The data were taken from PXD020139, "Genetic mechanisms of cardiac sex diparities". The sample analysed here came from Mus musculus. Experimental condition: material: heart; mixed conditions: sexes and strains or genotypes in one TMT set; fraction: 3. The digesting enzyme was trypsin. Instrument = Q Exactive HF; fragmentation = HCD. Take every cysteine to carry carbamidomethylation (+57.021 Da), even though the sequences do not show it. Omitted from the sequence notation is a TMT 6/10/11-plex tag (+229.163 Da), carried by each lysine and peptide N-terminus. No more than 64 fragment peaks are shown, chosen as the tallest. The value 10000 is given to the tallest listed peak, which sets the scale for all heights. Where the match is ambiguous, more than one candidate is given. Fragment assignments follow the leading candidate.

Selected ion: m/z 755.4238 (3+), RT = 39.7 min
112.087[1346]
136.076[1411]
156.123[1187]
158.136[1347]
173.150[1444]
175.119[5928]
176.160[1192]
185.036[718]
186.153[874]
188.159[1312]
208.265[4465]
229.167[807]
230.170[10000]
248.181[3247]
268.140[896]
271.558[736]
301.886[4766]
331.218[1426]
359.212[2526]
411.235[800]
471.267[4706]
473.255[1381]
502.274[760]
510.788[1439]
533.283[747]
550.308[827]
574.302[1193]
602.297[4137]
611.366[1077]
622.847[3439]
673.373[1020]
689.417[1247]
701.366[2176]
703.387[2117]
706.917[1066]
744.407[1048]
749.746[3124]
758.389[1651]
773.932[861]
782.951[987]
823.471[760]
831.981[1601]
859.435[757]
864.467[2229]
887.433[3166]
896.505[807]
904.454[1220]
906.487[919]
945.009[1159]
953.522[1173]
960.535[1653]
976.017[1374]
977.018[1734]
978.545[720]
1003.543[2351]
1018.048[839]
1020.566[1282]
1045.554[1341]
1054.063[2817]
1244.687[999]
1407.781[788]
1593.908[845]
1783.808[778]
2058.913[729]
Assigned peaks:
- 175.119: y1+
- 471.267: y5+
- 1020.566: y10+
- 510.788: y10++
- 689.417: y11++
- 831.981: y14++
- 896.505: y15++
- 953.522: y16++
- 359.212: b1+
- 473.255: b2+
- 602.297: b3+
- 701.366: b4+
- 758.389: b5+
- 887.433: b6+
- 1244.687: b7+
- 622.847: b7++
- 906.487: y9-NH3+
- 1003.543: y10-NH3+
- 502.274: y10-NH3++
- 773.932: y13-NH3++
- 823.471: y14-NH3++
- 945.009: y16-NH3++
- 331.218: a1+
- 574.302: a3+
- 673.373: a4+
- 859.435: a6+
- 749.746: p-NH3+++
- 550.308: int(PPAQR)
- 112.087: imm. R-NH3
- 230.170: intact tag
Ranked matches:
- ENEVGEKPPAQRPGAAR - high
Modifications: only the fixed ones; Formula: C91[13C]8H164N28[15N]2O30; Monoisotopic mass: 2263.2439 Da; Bonds covered: 9 of 16; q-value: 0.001; From protein: ADP-ribosylhydrolase like 1 (Adprhl1, A0A0N4SVK8); Protein positions: 521-537; Protein's organism: Mus musculus; Observed mass: 2263.250 Da; Stretches of unproven order: P8-R12, P13-A16